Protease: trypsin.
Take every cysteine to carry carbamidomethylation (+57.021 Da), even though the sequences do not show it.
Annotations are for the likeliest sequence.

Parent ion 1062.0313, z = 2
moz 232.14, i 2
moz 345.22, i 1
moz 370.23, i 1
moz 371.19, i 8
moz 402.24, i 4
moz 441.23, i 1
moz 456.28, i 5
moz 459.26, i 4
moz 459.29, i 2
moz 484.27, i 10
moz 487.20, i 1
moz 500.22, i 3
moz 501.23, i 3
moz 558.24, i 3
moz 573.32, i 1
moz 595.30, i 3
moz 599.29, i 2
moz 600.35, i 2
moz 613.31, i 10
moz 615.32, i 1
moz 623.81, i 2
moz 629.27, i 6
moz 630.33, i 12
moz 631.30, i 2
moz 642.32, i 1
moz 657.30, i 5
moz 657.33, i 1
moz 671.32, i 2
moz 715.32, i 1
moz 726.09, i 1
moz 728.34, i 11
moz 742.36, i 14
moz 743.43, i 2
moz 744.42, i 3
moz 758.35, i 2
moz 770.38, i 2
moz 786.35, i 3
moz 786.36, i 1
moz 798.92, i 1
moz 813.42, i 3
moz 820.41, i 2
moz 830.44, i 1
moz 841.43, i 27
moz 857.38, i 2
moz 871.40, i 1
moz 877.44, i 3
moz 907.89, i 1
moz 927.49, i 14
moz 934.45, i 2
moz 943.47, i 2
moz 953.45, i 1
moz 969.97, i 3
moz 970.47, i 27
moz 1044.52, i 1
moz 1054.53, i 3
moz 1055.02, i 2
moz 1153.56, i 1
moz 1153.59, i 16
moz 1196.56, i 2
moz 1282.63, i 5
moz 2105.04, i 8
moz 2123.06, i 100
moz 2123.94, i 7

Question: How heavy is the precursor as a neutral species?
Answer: 2122.048 Da; that is (m/z − 1.00728) times 2.

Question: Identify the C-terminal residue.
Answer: Arginine, symbol R.

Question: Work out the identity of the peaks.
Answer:
232.14 y2 +GR
345.22 y3 +L
402.24 y4 +G
459.26 y5 +G
573.32 y6 +N
630.33 y7 +G
743.43 y8 +L
830.44 y9 +S
927.49 y10 +P
1153.59 y12 +PE
1282.63 y13 +E
820.41 y16++ +EEV
934.45 y18++ +DI
969.97 y19++ +A
371.19 b4
484.27 b5 +I
613.31 b6 +E
742.36 b7 +E
841.43 b8 +V
970.47 b9 +E
1196.56 b11 +PE
813.42 y9-NH3
595.30 b6-H2O
456.28 a5
2123.06 precursor
487.20 internal DIEE

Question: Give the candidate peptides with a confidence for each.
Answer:
1) AIADIEEVEPEPSLGNGGLGR [high]

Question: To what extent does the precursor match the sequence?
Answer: Calculated m/z 1062.0344 implies an error of -2.9 ppm.

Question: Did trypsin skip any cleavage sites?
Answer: The peptide contains none.